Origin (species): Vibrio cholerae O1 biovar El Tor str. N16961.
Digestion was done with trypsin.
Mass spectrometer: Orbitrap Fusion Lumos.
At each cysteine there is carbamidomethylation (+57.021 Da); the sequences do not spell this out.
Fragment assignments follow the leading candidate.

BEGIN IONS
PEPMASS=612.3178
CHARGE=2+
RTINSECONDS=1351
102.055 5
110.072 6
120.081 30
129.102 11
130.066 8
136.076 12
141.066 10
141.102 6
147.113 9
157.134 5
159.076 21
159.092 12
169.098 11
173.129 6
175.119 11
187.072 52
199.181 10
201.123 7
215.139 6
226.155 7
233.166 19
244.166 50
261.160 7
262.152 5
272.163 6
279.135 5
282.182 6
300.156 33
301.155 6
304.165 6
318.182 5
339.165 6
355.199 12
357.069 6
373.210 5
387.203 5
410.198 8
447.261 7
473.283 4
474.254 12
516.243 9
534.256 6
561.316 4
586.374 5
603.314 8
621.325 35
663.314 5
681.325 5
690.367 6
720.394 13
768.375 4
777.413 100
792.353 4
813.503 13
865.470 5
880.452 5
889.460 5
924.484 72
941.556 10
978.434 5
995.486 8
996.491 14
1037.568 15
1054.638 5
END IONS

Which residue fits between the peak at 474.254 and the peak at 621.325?
The step is 147.071; phenylalanine (F) has residue mass 147.068 and matches it.

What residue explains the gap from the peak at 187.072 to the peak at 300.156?
The two peaks differ by 113.084; this matches leucine or isoleucine (L/I), residue mass 113.084.

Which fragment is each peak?
147.113  y(1) +K
244.166  y(2) +P
373.210  y(3) +E
474.254  y(4) +T
621.325  y(5) +F
720.394  y(6) +V
777.413  y(7) +G
924.484  y(8) +F
1037.568  y(9) +L
187.072  b(2) +GE
300.156  b(3) +L
603.314  b(6) +FGV
129.102  y(1)-H2O
226.155  y(2)-H2O
355.199  y(3)-H2O
159.076  a(2)
272.163  a(3)
233.166  int(LF-CO)
261.160  int(LF)
304.165  int(FGV)
318.182  int(LFG)
102.055  imm. E
120.081  imm. F

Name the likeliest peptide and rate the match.
GELFGVFTEPK
Probability: 99%

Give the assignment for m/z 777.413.
The peak at m/z 777.413 is the ion y(7), which here means the last 7 residues (GVFTEPK), charge 1+.

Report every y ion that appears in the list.
y1, y2, y3, y4, y5, y6, y7, y8 and y9.

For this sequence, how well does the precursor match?
Calculation gives m/z 612.3190, hence an error of -1.9 ppm.

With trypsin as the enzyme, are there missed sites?
The peptide contains none.